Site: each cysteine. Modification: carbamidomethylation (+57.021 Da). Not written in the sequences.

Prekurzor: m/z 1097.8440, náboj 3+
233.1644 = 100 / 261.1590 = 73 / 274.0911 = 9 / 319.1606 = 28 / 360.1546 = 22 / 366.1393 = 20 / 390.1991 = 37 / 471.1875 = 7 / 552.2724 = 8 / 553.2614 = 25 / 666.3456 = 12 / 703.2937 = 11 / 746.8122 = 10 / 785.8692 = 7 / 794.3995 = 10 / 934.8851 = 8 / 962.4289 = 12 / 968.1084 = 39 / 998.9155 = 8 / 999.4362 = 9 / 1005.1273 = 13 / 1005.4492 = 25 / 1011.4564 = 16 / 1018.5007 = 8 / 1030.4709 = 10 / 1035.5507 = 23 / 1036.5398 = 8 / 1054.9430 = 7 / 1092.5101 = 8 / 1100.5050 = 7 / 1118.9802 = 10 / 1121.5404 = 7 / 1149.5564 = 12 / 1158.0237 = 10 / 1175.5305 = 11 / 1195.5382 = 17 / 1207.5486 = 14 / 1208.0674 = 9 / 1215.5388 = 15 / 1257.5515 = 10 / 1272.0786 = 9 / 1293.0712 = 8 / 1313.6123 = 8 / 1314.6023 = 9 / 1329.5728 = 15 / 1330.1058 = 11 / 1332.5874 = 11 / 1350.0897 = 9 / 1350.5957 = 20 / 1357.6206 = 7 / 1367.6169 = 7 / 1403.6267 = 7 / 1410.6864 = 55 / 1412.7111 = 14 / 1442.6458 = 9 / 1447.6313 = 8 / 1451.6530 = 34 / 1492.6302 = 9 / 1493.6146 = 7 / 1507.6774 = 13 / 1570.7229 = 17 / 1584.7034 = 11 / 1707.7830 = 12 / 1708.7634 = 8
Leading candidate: FLEPFDIDDHQQVHCPYDQLQIYAN(deam)GK
Probability: 90%
PTMs: deamidation on N25; Precursor error: +3.7 ppm; Explained intensity: 62%; Bond coverage: 18 of 26; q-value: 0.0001; From protein: Complement C1r subcomponent (C1R, P00736); Organism: Homo sapiens; Order taken from the database: F1-L2, P4-F5, H10-Q11, Q12-V13, Y17-D18, Q19-L20, N25-K27
Identified fragments:
233.1644	a(2)
261.1590	b(2)
319.1606	y(3)
360.1546	int PFD
390.1991	b(3)
553.2614	y(5)
666.3456	y(6)
703.2937	int PFDIDD
785.8692	y(13)++
794.3995	y(7)
968.1084	y(24)+++
1018.5007	y(9)-NH3
1035.5507	y(9)
1092.5101	b(9)
1100.5050	y(18)++
1158.0237	y(19)++
1215.5388	y(20)++
1272.0786	y(21)++
1313.6123	y(11)
1329.5728	y(22)++
1357.6206	b(11)
1410.6864	y(12)
1442.6458	b(23)-H2O++
1451.6530	b(23)++
1507.6774	y(25)-NH3++
1570.7229	y(13)
1584.7034	b(13)
1707.7830	y(14)

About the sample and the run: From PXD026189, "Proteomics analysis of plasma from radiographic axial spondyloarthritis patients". The sample was taken from Homo sapiens. Recorded for this sample: material: depleted plasma; time: baseline; treatment: none (pre-treatment); clinical group: axial spondyloarthritis, responder. Cleaved with trypsin. MS instrument: Q Exactive HF.